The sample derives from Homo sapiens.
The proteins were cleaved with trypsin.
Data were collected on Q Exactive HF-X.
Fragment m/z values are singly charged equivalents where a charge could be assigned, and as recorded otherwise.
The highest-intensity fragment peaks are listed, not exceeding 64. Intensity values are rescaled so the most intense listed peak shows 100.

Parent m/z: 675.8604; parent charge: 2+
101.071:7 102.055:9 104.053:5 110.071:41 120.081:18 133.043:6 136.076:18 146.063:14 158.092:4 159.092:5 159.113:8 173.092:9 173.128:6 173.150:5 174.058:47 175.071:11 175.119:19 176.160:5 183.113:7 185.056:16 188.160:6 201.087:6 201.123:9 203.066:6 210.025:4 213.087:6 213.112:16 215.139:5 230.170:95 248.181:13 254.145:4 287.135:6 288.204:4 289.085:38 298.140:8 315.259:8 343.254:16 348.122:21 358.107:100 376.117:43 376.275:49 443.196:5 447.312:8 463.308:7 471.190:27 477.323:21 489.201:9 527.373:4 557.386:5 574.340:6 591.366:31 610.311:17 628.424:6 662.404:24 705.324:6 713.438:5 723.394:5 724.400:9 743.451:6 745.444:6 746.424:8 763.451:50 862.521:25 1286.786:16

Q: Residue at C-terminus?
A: The residue is lysine (K).

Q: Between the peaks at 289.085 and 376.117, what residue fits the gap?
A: A gap of 87.032 fits serine (S), residue mass 87.032.

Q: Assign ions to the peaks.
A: y1 +K(+229.16) 376.275, y2 +T 477.323, y3 +N 591.366, y4 +A 662.404, y5 +T 763.451, y6 +V 862.521, b1 +(+42.01)-M 174.058, b2 +D 289.085, b3 +S 376.117, b4 +L 489.201, y3-NH3 574.340, y5-H2O 745.444, y5-NH3 746.424, b3-H2O 358.107, b4-H2O 471.190, a1 146.063, a3 348.122, internal TA 173.092, internal SL-CO 173.128, internal DS-CO 175.071, internal SL-H2O 183.113, internal DS-H2O 185.056, internal SL 201.123, internal DS 203.066, internal TAN 287.135, imm(M) 104.053, whole tag 230.170

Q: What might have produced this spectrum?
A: (+42.01)-MDSLVTANTK(+229.16)
P(correct): 0.99

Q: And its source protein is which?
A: Serpin B12 (SERPINB12, Q96P63), residues 1 to 10.

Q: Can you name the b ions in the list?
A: b1, b2, b3 and b4.

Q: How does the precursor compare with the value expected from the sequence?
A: The mass error is -0.1 ppm, as the calculated m/z is 675.8605.

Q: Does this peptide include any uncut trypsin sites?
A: Count: 0.